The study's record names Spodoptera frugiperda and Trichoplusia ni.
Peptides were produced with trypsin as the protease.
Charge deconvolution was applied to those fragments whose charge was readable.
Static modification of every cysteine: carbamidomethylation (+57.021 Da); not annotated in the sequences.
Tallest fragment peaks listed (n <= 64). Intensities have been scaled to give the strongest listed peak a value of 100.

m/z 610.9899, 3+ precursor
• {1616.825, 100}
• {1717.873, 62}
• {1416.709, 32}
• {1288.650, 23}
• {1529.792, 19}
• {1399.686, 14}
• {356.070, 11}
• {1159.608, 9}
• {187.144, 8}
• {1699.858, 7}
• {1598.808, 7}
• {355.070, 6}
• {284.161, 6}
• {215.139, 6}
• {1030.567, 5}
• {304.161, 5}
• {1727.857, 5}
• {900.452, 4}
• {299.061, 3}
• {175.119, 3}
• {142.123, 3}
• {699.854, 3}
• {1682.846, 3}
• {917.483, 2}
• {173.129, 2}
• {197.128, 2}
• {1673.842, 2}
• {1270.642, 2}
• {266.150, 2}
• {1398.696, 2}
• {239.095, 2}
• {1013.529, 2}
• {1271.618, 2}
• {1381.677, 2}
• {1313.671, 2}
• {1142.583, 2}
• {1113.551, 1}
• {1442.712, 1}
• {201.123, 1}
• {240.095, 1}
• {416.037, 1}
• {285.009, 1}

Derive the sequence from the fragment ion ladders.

The precursor, m/z 610.9899 with charge state 3+, has neutral mass 1829.948 Da.

The y ladder begins at 19.018 (water plus a proton) and is read from the C-terminus:
y1 175.119: +156.101 = R
y2 304.161: +129.042 = E
y(n) 917.483: +613.322 = a gap that this step does not resolve
y(n) 1030.567: +113.084 = L/I
y(n) 1159.608: +129.041 = E
y(n) 1288.650: +129.042 = E
y(n) 1416.709: +128.059 = Q
y(n) 1529.792: +113.083 = L/I
y(n) 1616.825: +87.033 = S
y(n) 1717.873: +101.048 = T
MH+ minus the last y ion: 113.08 = L/I

From these steps alone: LTSLQEEL[613.322 Da]ER. L stands for leucine or isoleucine, which have the same mass.

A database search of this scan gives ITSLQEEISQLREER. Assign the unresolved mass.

613.322: SQLRE, 613.318 by calculation
Peptide mass: 1829.948 Da (calculated).

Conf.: 99%
What each peak is: 175.119 (y1), 304.161 (y2), 917.483 (y7), 1030.567 (y8), 1159.608 (y9), 1288.650 (y10), 1416.709 (y11), 1529.792 (y12), 1616.825 (y13), 1717.873 (y14), 215.139 (b2), 900.452 (y7-NH3), 1013.529 (y8-NH3), 1142.583 (y9-NH3), 1270.642 (y10-H2O), 1271.618 (y10-NH3), 1398.696 (y11-H2O), 1399.686 (y11-NH3), 699.854 (y11-H2O^2), 1598.808 (y13-H2O), 1699.858 (y14-H2O), 197.128 (b2-H2O), 284.161 (b3-H2O), 187.144 (a2), 173.129 (int. SL-CO), 201.123 (int. SL)